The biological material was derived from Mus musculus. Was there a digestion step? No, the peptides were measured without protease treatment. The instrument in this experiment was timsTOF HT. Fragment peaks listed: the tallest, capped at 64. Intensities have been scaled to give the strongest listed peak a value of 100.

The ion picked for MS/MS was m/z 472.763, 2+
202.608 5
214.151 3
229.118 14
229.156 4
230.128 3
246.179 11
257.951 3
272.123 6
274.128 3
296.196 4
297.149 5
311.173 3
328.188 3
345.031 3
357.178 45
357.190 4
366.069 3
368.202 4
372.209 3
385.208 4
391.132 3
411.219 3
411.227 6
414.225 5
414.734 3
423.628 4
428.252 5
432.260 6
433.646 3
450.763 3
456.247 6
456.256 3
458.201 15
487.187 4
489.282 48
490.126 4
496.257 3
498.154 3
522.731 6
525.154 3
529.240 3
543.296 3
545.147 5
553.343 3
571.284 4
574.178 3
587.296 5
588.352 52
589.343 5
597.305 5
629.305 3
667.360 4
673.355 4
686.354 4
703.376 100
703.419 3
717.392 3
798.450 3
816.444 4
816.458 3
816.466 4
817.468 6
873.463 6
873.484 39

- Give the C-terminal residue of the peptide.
  V = valine.

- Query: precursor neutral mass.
  It is 943.511 Da, since (m/z − 1.00728) × 2 gives that value.

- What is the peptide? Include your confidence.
  1. AGLDVGWKV | 99%

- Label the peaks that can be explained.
  214.151  a3
229.118  internal-LD
229.156  y2-NH3
246.179  y2
272.123  internal-DVG
328.188  internal-LDV
357.178  b4
385.208  internal-GLDV
414.225  b8(2+)
428.252  a5
432.260  y3
456.247  b5
458.201  internal-DVGW
489.282  y4
588.352  y5
686.354  y6-NH3
703.376  y6
798.450  y7-H2O
816.458  y7
873.484  y8

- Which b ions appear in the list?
  b4, b5 and b8.

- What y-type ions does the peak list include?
  y2, y3, y4, y5, y6, y7 and y8.

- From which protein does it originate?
  Peroxisomal bifunctional enzyme (Ehhadh, Q9DBM2), residues 520 to 528.